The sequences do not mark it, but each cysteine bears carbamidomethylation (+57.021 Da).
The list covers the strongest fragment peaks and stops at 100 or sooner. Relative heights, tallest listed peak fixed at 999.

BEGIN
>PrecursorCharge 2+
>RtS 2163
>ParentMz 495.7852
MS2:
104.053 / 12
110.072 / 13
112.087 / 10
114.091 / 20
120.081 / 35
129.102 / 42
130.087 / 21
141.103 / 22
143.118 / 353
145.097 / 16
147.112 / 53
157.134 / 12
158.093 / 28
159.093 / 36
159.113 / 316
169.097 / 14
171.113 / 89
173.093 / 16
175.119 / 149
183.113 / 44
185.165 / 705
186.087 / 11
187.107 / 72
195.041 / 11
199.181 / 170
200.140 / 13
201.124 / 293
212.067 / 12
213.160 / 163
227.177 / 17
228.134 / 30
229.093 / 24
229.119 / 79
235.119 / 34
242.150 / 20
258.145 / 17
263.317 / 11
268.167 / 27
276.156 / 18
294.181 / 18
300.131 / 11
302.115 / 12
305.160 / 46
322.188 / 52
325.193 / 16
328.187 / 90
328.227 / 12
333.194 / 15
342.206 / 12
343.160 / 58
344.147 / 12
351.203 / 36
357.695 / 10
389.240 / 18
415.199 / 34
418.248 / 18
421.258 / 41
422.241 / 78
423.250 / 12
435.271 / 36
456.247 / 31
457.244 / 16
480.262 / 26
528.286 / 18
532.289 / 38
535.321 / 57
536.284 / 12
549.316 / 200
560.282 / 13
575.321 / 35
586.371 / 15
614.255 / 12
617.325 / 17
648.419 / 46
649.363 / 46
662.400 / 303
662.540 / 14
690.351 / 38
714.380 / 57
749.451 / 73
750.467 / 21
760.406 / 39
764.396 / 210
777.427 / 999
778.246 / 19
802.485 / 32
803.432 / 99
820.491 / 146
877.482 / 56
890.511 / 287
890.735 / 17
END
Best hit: IIDLDVFR [90%]
Modifications: none
Elemental formula: C46H75N11O13
Calculated mass: 989.5546 Da
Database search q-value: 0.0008
Peak annotations: 175.119 (y1), 322.188 (y2), 421.258 (y3), 536.284 (y4), 649.363 (y5), 325.193 (y5++), 764.396 (y6), 877.482 (y7), 227.177 (b2), 342.206 (b3), 158.093 (y1-NH3), 305.160 (y2-NH3), 199.181 (a2), 112.087 (imm R-NH3), 120.081 (imm F)
Likely interfering peptide: SVLDWLEK (2+), giving 147.112 (y1), 187.107 (b2), 276.156 (y2), 389.240 (y3), 575.321 (y4), 690.351 (y5), 714.380 (b6), 803.432 (y6)

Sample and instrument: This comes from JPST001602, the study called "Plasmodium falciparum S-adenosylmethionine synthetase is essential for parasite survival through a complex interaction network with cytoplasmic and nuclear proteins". Biotin labelling (50 µM); streptavidin bead enrichment; SP3 tryptic digestion; nanoLC on HSS-T3 C18 with a 40-min gradient; Orbitrap Exploris 480 positive-mode DDA Top10; label-free quantification in MaxQuant; three technical replicates. Experimental condition: organism: Plasmodium falciparum; strain: NF54; extract: streptavidin pull-down of biotinylated proteins; method: nanoLC-MS/MS Orbitrap Exploris 480 DDA positive mode. Proteolytic enzyme: trypsin. The spectra were recorded with HCD fragmentation.